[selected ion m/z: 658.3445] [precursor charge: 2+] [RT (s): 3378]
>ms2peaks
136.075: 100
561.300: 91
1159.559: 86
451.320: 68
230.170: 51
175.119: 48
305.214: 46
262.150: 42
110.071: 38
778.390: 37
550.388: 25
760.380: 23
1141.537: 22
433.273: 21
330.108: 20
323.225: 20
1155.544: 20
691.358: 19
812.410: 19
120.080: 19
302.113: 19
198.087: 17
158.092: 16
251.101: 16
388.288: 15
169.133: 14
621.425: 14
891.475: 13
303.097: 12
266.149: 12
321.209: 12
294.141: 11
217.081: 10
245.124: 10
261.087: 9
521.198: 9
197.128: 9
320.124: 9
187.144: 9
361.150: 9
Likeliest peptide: (tmtpro)-TFSDGLESR
Reliability: almost certain, 99%
Alternative assignments: none found
Modifications: a TMTpro tag on the N-terminus
Molecular formula: C50[13C]7H91N13[15N]2O20
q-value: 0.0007
Protein match: Disks large-associated protein 5 (Dlgap5, Q8K4R9)
Location: 657-665
Neutral mass: 1314.674 Da
Residues whose order the peaks leave open: T1-D4, L6-E7
Ion assignments: 175.12 (y_1), 262.15 (y_2), 561.30 (y_5), 812.41 (b_5), 158.09 (y_1-NH3), 245.12 (y_2-NH3), 120.08 (imm F), 305.21 (whole tag)
Likely interfering peptide: (tmtpro)-QEESLM(ox)PSQAVK(tmtpro), 3+, precursor 657.70. Ions: 451.32 (y_1), 550.39 (y_2), 621.43 (y_3), 691.36 (b_3), 778.39 (b_4), 891.48 (b_5)

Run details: The sample comes from Mus musculus. Conditions of this sample: material: chondrocytes; extract: total protein (unenriched); fraction: 08. Enzyme used for proteolysis: trypsin. MS/MS acquired on Orbitrap Fusion Lumos.